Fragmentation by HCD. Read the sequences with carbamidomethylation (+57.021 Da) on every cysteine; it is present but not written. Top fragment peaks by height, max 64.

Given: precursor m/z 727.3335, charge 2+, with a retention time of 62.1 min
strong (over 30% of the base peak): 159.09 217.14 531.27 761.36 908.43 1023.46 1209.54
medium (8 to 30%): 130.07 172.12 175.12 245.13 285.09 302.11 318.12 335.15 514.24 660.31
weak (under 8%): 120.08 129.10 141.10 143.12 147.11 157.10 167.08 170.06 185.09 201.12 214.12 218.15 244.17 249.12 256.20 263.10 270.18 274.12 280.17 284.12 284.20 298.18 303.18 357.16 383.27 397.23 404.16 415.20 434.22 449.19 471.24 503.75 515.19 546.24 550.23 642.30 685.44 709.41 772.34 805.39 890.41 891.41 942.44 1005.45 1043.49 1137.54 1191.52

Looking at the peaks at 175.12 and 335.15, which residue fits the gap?
The interval measures 160.03 and matches cysteine (C) with carbamidomethylation, residue mass 160.03.

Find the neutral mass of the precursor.
Neutral mass: 1452.652 Da; formula: (m/z − 1.00728) × 2.

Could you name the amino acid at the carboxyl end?
R, arginine.

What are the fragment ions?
{"175.12": "y1 +R", "335.15": "y2 +C", "434.22": "y3 +V", "531.27": "y4 +P", "660.31": "y5 +E", "761.36": "y6 +T", "908.43": "y7 +F", "1023.46": "y8 +D", "1209.54": "y9 +W", "245.13": "b2 +MI", "546.24": "b4 +WD", "318.12": "y2-NH3", "514.24": "y4-NH3", "642.30": "y5-H2O", "890.41": "y7-H2O", "1005.45": "y8-H2O", "1191.52": "y9-H2O", "217.14": "a2", "249.12": "FT internal", "263.10": "DF internal", "274.12": "WD-CO internal", "302.11": "WD internal", "357.16": "PVC internal", "415.20": "IWD internal", "449.19": "WDF internal", "550.23": "WDFT internal", "120.08": "imm(F)", "159.09": "imm(W)", "891.41": "y7-H2O M+1"}

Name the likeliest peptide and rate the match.
MIWDFTEPVCR [near certain, 99%]

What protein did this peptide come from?
Interferon regulatory factor 2-binding protein 2 (IRF2BP2, Q7Z5L9), residues 28 to 38.